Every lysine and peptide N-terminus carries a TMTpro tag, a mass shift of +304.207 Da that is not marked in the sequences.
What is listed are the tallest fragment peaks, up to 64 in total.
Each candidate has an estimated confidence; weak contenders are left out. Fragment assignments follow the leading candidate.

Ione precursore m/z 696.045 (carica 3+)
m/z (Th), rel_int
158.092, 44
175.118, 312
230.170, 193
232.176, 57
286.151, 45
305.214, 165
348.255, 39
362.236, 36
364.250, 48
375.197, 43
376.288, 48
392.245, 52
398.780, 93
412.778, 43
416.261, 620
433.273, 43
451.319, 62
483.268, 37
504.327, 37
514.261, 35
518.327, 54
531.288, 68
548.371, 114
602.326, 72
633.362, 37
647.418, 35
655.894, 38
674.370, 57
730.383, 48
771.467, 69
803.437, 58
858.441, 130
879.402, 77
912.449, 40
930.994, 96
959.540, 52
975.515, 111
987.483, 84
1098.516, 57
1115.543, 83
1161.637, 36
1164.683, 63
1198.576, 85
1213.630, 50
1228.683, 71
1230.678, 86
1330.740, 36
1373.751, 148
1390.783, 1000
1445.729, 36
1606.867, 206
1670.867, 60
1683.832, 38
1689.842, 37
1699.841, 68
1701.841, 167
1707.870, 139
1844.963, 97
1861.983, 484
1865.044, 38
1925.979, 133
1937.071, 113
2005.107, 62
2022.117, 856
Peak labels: 158.092 is y1-NH3, 175.118 is y1, 286.151 is y2-NH3, 305.214 is whole tag, 364.250 is a1, 392.245 is b1, 412.778 is b2++, 416.261 is y3, 514.261 is y4-NH3, 531.288 is y4, 602.326 is y5, 730.383 is y6, 858.441 is y7, 987.483 is y8, 1098.516 is y9-NH3, 1115.543 is y9, 1164.683 is b5-CH4SO, 1198.576 is y10-CH4SO, 1228.683 is b5, 1606.867 is b9-CH4SO, 1670.867 is b9
Peptide: SKM(ox)QEQQADLQR
Conf.: near certain
Chemical formula: C74[13C]14H150N22[15N]4O29S
Monoisotopic mass: 2085.1134 Da
Intensity explained: 32%
Bonds covered: 10 of 11
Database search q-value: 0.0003
Protein match: Dynactin subunit 1 (Dctn1, O08788)
Measured neutral mass: 2085.113 Da
Residues whose order the peaks leave open: L10-Q11

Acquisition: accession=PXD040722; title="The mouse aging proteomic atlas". Origin (species): Mus musculus. Digestion of the proteins employed trypsin. Instrument for these spectra: Orbitrap Fusion Lumos.